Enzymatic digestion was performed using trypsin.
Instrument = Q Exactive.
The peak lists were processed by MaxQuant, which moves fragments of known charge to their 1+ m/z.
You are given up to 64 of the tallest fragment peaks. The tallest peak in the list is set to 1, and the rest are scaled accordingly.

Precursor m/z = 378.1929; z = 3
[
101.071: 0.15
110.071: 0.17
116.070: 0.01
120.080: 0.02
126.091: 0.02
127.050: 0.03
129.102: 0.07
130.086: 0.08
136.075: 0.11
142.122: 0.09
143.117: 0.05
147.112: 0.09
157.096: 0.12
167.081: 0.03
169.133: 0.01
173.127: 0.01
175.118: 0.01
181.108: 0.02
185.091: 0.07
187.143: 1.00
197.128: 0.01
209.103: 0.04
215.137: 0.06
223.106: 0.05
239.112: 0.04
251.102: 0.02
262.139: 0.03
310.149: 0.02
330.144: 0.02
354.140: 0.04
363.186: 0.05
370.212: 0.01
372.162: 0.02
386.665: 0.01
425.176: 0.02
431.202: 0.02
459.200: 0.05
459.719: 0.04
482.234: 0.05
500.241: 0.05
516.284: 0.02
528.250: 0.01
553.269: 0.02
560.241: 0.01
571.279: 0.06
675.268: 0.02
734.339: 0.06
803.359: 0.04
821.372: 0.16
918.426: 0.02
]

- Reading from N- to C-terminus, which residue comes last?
  Lysine [K].

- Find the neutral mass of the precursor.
  1131.557 Da, the result of (m/z minus 1.00728) times 3.

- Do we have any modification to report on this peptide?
  No, there is none to report.

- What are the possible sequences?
  TIPSYAHTDK (99%)

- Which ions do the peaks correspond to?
  110.071 (H immonium), 129.102 (y1-H2O+), 130.086 (y1-NH3+), 136.075 (Y immonium), 147.112 (y1+), 157.096 (internal PS-CO), 167.081 (internal PS-H2O), 181.108 (internal AH-CO), 185.091 (internal PS), 187.143 (a2+), 197.128 (b2-H2O+), 209.103 (internal AH), 215.137 (b2+), 223.106 (internal SY-CO), 239.112 (internal HT), 251.102 (internal SY), 262.139 (y2+), 310.149 (internal AHT), 354.140 (internal HTD), 363.186 (y3+), 372.162 (internal YAH), 425.176 (internal AHTD), 459.719 (y8++), 482.234 (y4-H2O+), 500.241 (y4+), 553.269 (y5-H2O+), 571.279 (y5+), 734.339 (y6+), 803.359 (y7-H2O+), 821.372 (y7+), 918.426 (y8+)